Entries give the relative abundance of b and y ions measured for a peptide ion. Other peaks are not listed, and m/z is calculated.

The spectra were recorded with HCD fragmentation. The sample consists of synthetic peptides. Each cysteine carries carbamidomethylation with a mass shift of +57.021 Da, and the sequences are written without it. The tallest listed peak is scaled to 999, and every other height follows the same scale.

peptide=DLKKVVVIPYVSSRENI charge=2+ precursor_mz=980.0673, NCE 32
229.118[26] [b2], 357.213[50] [b3], 485.308[157] [b4], 584.377[361] [b5], 683.445[235] [b6], 705.353[52] [y6],
782.513[181] [b7], 801.964[31] [y14²⁺], 804.421[25] [y7], 866.012[58] [y15²⁺], 895.598[257] [b8], 967.484[23] [y8],
1064.537[999] [y9], 1177.621[335] [y10], 1276.690[319] [y11], 1375.758[314] [y12], 1474.826[152] [y13], 1602.921[24] [y14]

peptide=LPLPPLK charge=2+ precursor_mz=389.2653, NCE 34
147.113[65] [y1], 211.144[257] [b2], 227.655[42] [y4²⁺], 260.197[21] [y2], 324.228[10] [b3], 332.723[146] [y6²⁺],
357.250[125] [y3], 421.281[19] [b4], 454.302[999] [y4], 518.334[16] [b5], 567.386[88] [y5], 664.439[82] [y6]

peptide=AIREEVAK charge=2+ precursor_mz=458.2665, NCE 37
147.113[484] [y1], 185.128[23] [b2], 218.150[227] [y2], 317.218[21] [y3], 341.230[36] [b3], 470.272[60] [b4],
599.315[999] [b5], 698.383[378] [b6], 769.420[187] [b7]

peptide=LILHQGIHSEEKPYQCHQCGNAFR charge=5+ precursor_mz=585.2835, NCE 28
175.119[182] [y1], 227.175[999] [b2], 322.187[114] [y2], 340.259[133] [b3], 393.224[170] [y3], 426.693[281] [y7²⁺],
477.318[86] [b4], 507.267[196] [y4], 513.219[267] [y12³⁺], 549.295[204] [b14³⁺], 564.289[517] [y5], 598.931[127] [y14³⁺],
670.956[397] [y16³⁺], 691.011[366] [b17³⁺], 716.643[273] [y17³⁺], 724.320[562] [y6], 769.325[607] [y12²⁺], 773.344[277] [y19³⁺],
775.482[130] [b7], 816.031[461] [y20³⁺], 852.378[108] [y7], 1005.931[125] [y16²⁺]

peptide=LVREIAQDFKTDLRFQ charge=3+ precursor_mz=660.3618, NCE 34
147.076[267] [y1], 213.160[75] [b2], 294.145[92] [y2], 341.716[18] [b6²⁺], 369.261[61] [b3], 450.246[59] [y3],
454.253[151] [y7²⁺], 463.259[55] [b8²⁺], 498.303[93] [b4], 527.788[159] [y8²⁺], 563.330[818] [y4], 585.301[27] [y9²⁺],
611.388[159] [b5], 649.330[45] [y10²⁺], 651.364[81] [b11²⁺], 678.357[280] [y5], 682.425[266] [b6], 708.878[39] [b12²⁺],
741.391[25] [y12²⁺], 765.420[34] [b13²⁺], 779.405[999] [y6], 810.483[138] [b7], 907.500[280] [y7], 925.510[979] [b8],
1054.568[68] [y8], 1072.579[181] [b9], 1169.595[53] [y9]

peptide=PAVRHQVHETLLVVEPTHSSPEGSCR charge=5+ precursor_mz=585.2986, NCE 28
175.119[29] [y1], 335.150[20] [y2], 352.190[17] [b9³⁺], 353.153[95] [y6²⁺], 385.872[99] [b10³⁺], 405.512[33] [y11³⁺],
422.182[18] [y3], 423.567[66] [b11³⁺], 461.261[42] [b12³⁺], 463.259[28] [b8²⁺], 479.203[143] [y4], 508.714[118] [y9²⁺],
527.781[82] [b9²⁺], 559.238[71] [y10²⁺], 578.305[317] [b10²⁺], 607.765[769] [y11²⁺], 634.847[766] [b11²⁺], 636.355[39] [b17³⁺],
672.286[223] [y12²⁺], 691.389[999] [b12²⁺], 705.298[118] [y6], 721.820[464] [y13²⁺], 740.923[509] [b13²⁺], 771.354[163] [y14²⁺],
788.453[19] [b7], 790.457[83] [b14²⁺], 792.331[65] [y7], 827.896[71] [y15²⁺], 854.978[22] [b15²⁺], 879.362[85] [y8],
1016.421[25] [y9], 1214.522[25] [y11]

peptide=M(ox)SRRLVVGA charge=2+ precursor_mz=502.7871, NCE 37
147.076[999] [y2], 246.145[443] [y3], 274.142[104] [b4²⁺], 330.684[45] [b5²⁺], 345.213[84] [y4], 380.218[113] [b6²⁺],
385.753[201] [y7²⁺], 429.269[527] [y8²⁺], 458.263[108] [b8²⁺], 614.398[139] [y6]

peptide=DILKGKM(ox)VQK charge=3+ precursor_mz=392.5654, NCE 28
147.113[105] [y1], 229.118[132] [b2], 261.141[7] [y4²⁺], 275.171[34] [y2], 342.202[6] [b3], 353.699[56] [y6²⁺],
374.240[44] [y3], 401.728[17] [b7²⁺], 417.747[328] [y7²⁺], 451.262[10] [b8²⁺], 474.289[999] [y8²⁺], 515.292[11] [b9²⁺],
521.275[41] [y4], 527.319[9] [b5], 530.831[42] [y9²⁺], 649.370[18] [y5], 655.414[24] [b6], 706.392[353] [y6],
802.449[20] [b7], 834.487[36] [y7]

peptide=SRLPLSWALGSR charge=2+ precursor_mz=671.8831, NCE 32
175.119[274] [y1], 244.140[484] [b2], 262.151[13] [y2], 319.172[77] [y3], 357.224[199] [b3], 420.740[21] [b7²⁺],
432.257[76] [y4], 456.259[78] [b8²⁺], 493.775[182] [y9²⁺], 503.294[89] [y5], 541.311[11] [b10²⁺], 550.317[89] [y10²⁺],
567.361[75] [b5], 628.367[55] [y11²⁺], 654.393[169] [b6], 689.373[141] [y6], 776.405[287] [y7], 840.473[107] [b7],
889.489[105] [y8], 911.510[259] [b8], 986.542[999] [y9], 1024.594[190] [b9], 1081.615[138] [b10], 1099.626[514] [y10],
1168.647[105] [b11]

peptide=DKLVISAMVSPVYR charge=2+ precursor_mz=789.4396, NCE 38
175.119[212] [y1], 244.129[392] [b2], 338.182[47] [y2], 357.213[474] [b3], 426.226[21] [y7²⁺], 437.251[9] [y3],
456.282[260] [b4], 534.303[158] [y4], 569.366[40] [b5], 621.336[179] [y5], 656.398[6] [b6], 720.404[165] [y6],
727.435[5] [b7], 851.444[246] [y7], 922.482[305] [y8], 1009.514[999] [y9], 1122.598[931] [y10], 1221.666[486] [y11],
1334.750[189] [y12]

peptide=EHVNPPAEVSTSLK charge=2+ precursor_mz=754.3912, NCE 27
147.113[28] [y1], 267.109[613] [b2], 347.229[23] [y3], 366.177[517] [b3], 480.220[441] [b4], 514.785[112] [y10²⁺],
535.309[63] [y5], 577.273[39] [b5], 634.377[37] [y6], 689.870[97] [y13²⁺], 931.509[157] [y9], 1028.562[999] [y10],
1142.605[532] [y11], 1241.674[267] [y12]

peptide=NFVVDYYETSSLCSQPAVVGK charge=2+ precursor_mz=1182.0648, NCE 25
204.134[537] [y2], 262.119[334] [b2], 303.203[650] [y3], 361.187[628] [b3], 402.271[97] [y4], 460.255[166] [b4],
570.361[999] [y6], 575.282[130] [b5], 698.420[47] [y7], 738.346[163] [b6], 785.452[153] [y8], 901.409[125] [b7],
945.482[430] [y9], 1030.452[150] [b8], 1058.566[177] [y10], 1131.499[118] [b9], 1145.598[277] [y11], 1232.630[371] [y12],
1333.678[401] [y13], 1462.721[446] [y14], 1625.784[356] [y15], 1788.847[155] [y16], 1793.769[68] [b15], 1903.874[169] [y17]

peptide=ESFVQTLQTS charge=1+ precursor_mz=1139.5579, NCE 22
335.156[103] [y3], 364.150[98] [b3], 448.240[50] [y4], 463.219[165] [b4], 549.288[272] [y5], 591.277[327] [b5],
677.346[581] [y6], 692.325[524] [b6], 776.415[117] [y7], 805.409[999] [b7], 923.483[54] [y8], 933.468[889] [b8],
1034.515[687] [b9]

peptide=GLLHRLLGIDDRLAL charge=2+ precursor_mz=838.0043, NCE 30
132.102[43] [y1], 171.113[15] [b2], 203.139[26] [y2], 284.197[22] [b3], 421.256[40] [b4], 472.324[436] [y4],
577.357[96] [b5], 587.351[999] [y5], 602.346[27] [b11²⁺], 627.880[28] [y11²⁺], 680.396[227] [b12²⁺], 690.441[29] [b6],
702.378[64] [y6], 736.938[80] [b13²⁺], 752.952[43] [y13²⁺], 772.457[152] [b14²⁺], 803.525[66] [b7], 815.462[39] [y7],
872.484[110] [y8], 973.631[34] [b9], 985.568[82] [y9], 1088.657[703] [b10], 1098.652[104] [y10], 1203.684[251] [b11]